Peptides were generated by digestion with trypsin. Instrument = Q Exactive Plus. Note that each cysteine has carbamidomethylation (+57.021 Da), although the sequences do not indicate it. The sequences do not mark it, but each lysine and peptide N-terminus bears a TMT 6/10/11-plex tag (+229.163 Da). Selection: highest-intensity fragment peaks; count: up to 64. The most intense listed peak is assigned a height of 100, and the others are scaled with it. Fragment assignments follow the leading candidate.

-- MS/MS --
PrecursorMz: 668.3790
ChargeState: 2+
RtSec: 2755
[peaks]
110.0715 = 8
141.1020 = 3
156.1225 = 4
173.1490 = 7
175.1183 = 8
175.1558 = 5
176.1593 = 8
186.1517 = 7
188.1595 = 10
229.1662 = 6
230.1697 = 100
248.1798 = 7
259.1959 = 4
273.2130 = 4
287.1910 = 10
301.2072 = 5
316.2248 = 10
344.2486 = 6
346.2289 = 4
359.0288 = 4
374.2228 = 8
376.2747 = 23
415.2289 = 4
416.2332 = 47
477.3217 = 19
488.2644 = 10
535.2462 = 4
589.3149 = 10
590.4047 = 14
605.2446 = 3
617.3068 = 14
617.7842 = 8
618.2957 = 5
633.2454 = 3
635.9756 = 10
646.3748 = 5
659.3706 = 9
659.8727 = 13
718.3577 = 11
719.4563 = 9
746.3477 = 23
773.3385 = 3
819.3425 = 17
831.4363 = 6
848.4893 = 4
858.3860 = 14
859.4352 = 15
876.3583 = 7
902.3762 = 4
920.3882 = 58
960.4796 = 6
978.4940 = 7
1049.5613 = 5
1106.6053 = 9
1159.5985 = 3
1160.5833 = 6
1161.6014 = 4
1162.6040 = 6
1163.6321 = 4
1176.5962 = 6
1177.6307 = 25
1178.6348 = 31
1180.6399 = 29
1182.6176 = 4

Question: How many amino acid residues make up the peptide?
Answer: It contains 8 residues.

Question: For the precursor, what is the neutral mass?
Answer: The neutral mass is 1334.743 Da, from (m/z − 1.00728) × 2.

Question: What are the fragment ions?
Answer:
- whole tag, 230.1697
- a1, 259.1959
- b1, 287.1910
- a2, 346.2289
- b2, 374.2228
- y1, 376.2747
- y5-17(2+), 416.2332
- y2, 477.3217
- b3, 488.2644
- a4, 589.3149
- y3, 590.4047
- b4, 617.3068
- precursor-18(2+), 659.3706
- precursor-18(2+)+i, 659.8727
- a5, 718.3577
- b5, 746.3477
- a6, 831.4363
- y5, 848.4893
- b6, 859.4352
- b7, 960.4796
- y7, 1049.5613

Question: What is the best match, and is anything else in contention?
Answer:
#1 GSNEELTK [confident]